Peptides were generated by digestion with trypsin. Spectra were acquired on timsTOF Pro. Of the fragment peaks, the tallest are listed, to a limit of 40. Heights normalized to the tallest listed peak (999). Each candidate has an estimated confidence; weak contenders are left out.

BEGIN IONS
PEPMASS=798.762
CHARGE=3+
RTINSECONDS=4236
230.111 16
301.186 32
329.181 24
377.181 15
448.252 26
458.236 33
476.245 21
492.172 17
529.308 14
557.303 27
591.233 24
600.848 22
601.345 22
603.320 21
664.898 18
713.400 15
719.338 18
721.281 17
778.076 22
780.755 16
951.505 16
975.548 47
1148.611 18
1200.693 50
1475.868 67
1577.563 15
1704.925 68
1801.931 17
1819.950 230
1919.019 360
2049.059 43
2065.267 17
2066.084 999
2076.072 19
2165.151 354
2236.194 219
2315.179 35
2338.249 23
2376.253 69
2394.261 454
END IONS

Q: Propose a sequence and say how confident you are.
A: GTAVFVDNDFKPKPEFLQTLK (99%)

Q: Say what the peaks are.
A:
975.548  y8
1200.693  y10
600.848  y10^2+
664.898  y11^2+
1475.868  y12
1704.925  y14
1819.950  y15
1919.019  y16
2066.084  y17
2165.151  y18
2236.194  y19
230.111  b3
329.181  b4
476.245  b5
1801.931  y15-18
951.505  y16-17^2+
2049.059  y17-17
458.236  b5-18
557.303  b6-18
301.186  a4
448.252  a5
2394.261  p
492.172  int(DNDF)
601.345  y10^2+ 13C

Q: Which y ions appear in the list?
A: y8, y10, y11, y12, y14, y15, y16, y17, y18 and y19.